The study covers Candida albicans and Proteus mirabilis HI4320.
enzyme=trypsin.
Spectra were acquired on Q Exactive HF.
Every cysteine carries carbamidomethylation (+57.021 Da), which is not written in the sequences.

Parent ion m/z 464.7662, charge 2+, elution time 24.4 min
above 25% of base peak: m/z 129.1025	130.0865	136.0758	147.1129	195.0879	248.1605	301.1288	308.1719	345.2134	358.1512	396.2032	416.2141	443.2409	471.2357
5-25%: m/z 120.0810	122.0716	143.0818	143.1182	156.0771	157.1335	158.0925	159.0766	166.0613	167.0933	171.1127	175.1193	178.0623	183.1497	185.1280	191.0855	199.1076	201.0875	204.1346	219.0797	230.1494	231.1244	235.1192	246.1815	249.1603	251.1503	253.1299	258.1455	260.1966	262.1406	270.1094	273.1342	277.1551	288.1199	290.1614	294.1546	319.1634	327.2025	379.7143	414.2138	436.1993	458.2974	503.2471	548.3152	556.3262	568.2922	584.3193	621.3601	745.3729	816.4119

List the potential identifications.
LGHYLPTK
Chance of being right: 99%

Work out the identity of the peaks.
129.1025  y(1)-H2O
130.0865  y(1)-NH3
136.0758  Imm-Y
143.1182  a(2)
147.1129  y(1)
167.0933  GH-CO internal
171.1127  b(2)
195.0879  GH internal
199.1076  PT internal
230.1494  y(2)-H2O
248.1605  y(2)
249.1603  YL-CO internal
273.1342  HY-CO internal
277.1551  YL internal
290.1614  b(3)-H2O
301.1288  HY internal
308.1719  b(3)
327.2025  y(3)-H2O
345.2134  y(3)
358.1512  GHY internal
379.7143  y(6)++
414.2138  HYL internal
443.2409  a(4)
458.2974  y(4)
471.2357  b(4)
556.3262  a(5)
584.3193  b(5)
621.3601  y(5)
Another precursor seems to contribute: LAEISPGDK/2 at m/z 465.25, with b(2) 185.1280, y(2) 262.1406, y(3) 319.1634, y(4) 416.2141, y(5) 503.2471, y(7) 745.3729, y(8) 816.4119